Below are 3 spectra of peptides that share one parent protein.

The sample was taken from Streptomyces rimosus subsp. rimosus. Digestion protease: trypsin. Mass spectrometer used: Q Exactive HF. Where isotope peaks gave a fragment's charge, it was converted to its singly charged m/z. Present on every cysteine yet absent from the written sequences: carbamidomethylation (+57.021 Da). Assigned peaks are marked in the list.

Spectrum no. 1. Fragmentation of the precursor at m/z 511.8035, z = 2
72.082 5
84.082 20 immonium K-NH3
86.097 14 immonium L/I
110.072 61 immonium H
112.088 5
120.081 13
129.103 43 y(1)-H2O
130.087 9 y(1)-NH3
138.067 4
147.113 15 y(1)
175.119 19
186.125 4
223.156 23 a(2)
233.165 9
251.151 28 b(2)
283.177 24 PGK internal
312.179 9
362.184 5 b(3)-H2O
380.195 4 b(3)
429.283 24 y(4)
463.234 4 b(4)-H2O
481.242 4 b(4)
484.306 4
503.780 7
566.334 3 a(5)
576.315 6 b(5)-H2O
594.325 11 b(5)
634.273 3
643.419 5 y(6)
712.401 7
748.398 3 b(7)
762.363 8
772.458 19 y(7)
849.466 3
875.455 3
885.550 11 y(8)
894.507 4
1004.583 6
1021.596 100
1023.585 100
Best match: HLETLPGKK
Posterior probability: 99%

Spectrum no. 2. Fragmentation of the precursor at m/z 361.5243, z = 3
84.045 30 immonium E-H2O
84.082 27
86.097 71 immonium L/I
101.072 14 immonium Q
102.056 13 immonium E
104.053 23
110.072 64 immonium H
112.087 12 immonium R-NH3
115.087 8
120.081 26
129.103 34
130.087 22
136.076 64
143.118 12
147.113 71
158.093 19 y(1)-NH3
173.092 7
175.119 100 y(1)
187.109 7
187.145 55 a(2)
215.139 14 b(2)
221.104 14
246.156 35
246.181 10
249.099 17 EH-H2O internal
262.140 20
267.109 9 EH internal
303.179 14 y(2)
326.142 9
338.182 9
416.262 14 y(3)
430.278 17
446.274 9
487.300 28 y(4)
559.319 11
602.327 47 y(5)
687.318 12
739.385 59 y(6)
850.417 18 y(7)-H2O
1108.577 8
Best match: TLEHDALQR
Posterior probability: 99%

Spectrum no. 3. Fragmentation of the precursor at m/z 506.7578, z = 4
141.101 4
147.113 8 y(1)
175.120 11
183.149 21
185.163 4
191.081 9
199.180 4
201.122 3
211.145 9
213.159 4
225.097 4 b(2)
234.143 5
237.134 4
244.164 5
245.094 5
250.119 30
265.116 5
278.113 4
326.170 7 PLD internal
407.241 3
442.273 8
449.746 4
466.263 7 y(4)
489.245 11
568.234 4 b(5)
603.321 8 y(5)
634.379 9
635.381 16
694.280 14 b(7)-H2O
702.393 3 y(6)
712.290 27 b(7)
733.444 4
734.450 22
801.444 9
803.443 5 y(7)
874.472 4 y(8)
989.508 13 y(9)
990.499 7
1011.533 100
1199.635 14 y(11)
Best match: HSIDDSGLPLDATVHYGVK
Posterior probability: 99%

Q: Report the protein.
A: Neutral metalloproteinase (prtS, A0ABY3Z6J2).

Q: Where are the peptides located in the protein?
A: TLEHDALQR (29-37), HLETLPGKK (68-76), HSIDDSGLPLDATVHYGVK (111-129).

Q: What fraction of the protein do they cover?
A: The protein has 344 residues and they cover 37 of them (11%).